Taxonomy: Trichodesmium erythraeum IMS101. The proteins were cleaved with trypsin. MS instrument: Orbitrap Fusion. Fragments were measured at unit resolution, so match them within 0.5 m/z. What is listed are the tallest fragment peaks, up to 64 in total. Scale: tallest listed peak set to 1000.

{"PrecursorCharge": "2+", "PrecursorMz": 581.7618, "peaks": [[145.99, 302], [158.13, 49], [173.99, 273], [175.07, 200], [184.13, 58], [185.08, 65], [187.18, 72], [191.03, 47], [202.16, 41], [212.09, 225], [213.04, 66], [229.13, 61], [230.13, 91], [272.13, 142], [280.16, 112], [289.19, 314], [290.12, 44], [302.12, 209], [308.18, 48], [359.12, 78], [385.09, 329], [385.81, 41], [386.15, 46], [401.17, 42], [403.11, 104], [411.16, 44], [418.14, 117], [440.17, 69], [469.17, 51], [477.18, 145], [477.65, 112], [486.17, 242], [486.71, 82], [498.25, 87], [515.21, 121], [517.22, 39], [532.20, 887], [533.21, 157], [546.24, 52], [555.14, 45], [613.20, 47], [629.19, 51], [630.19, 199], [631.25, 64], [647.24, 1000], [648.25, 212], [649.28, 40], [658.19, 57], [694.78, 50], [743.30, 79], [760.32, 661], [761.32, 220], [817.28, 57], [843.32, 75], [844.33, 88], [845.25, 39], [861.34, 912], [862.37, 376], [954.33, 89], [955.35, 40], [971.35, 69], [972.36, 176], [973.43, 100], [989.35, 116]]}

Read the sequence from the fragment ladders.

A neutral mass of 1161.509 Da follows from the precursor at m/z 581.7618 with charge 2+.

Beginning at water plus a proton (19.018), read the y ions from the C-terminus:
y1 175.07: +156.05 = R
y2 289.19: +114.12 = N
y3 418.14: +128.95 = E
y4 532.20: +114.06 = N
y5 647.24: +115.04 = D
y6 760.32: +113.08 = L/I
y7 861.34: +101.02 = T
y8 989.35: +128.01 = K/Q
From the end of the y ladder to the whole peptide (MH+): 173.17 = a gap, not read here

Reading the b ions from the N-terminus, with a proton (1.007) as the start:
b ion 173.99: +172.98 = a gap, not read here
b ion 302.12: +128.13 = K/Q
b ion 403.11: +100.99 = T
b ion 631.25: +228.14 = a gap (could be D + L/I, or E + V, or M + P, or N + N, in either order)

What the steps support is <172.98>(K/Q)TLDNENR; they leave the rest open. I and L are not distinguished.

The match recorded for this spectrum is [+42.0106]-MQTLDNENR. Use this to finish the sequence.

172.98 = [+42.0106]-M (calculated 173.051)
The peptide's calculated mass is 1161.508 Da.

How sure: very strong
Ion assignments: 145.99: a1, 158.13: y1-NH3, 173.99: b1, 175.07: y1, 272.13: y2-NH3, 289.19: y2, 302.12: b2, 385.09: b3-H2O, 401.17: y3-NH3, 403.11: b3, 418.14: y3, 486.17: y8-H2O^2, 498.25: b4-H2O, 515.21: y4-NH3, 532.20: y4, 533.21: y4 iso1, 613.20: b5-H2O, 629.19: y5-H2O, 630.19: y5-NH3, 631.25: b5, 647.24: y5, 648.25: y5 iso1, 743.30: y6-NH3, 760.32: y6, 761.32: y6 iso1, 843.32: y7-H2O, 844.33: y7-NH3, 845.25: y7-NH3 iso1, 861.34: y7, 862.37: y7 iso1, 972.36: y8-NH3, 973.43: y8-NH3 iso1, 989.35: y8